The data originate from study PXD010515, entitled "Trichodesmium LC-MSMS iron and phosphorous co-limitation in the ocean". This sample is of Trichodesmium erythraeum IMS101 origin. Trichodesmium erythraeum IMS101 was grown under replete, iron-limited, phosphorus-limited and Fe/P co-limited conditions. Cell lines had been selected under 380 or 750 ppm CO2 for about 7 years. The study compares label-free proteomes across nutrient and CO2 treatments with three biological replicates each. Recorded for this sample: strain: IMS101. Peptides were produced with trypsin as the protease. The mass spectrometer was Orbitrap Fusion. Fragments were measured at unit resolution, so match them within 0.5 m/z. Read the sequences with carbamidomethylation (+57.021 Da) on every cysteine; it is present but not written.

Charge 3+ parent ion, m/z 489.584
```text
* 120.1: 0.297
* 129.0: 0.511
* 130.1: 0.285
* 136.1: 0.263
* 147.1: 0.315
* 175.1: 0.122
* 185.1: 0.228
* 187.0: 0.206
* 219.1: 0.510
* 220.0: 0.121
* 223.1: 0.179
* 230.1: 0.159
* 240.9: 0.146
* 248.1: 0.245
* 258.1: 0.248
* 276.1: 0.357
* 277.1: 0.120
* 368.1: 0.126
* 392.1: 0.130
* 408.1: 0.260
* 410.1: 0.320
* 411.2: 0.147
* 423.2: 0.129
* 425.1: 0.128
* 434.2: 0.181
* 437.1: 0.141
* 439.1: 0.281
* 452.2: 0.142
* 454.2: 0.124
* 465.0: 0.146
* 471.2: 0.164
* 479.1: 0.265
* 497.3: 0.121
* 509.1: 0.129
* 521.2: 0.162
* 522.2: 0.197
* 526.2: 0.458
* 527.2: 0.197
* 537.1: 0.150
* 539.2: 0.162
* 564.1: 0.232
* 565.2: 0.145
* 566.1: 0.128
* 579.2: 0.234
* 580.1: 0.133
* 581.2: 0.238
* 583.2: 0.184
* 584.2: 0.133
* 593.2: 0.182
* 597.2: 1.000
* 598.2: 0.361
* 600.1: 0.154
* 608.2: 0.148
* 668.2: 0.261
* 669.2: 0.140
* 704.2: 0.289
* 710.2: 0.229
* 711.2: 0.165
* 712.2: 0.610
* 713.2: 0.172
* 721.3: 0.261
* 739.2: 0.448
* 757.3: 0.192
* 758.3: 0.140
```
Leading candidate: EGKLEEAIASYEK [0.99]
Modifications: none
Formula: C64H103N15O24
Matched intensity: 38%
Backbone bonds with an ion: 7 of 12
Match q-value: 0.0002
Species: Trichodesmium erythraeum
Precursor neutral mass: 1465.730 Da
Residues the ladder does not order: E1-G2, K3-A7
Interpreted peaks:
129.0	y1-H2O
136.1	imm(Y)
147.1	y1
187.0	b2
258.1	y2-H2O
276.1	y2
439.1	y3
471.2	b9 2+
509.1	y4-NH3
526.2	y4
527.2	y4 iso1
539.2	b5-H2O
579.2	y5-H2O
597.2	y5
598.2	y5 iso1
668.2	b6-H2O
710.2	y6
757.3	b7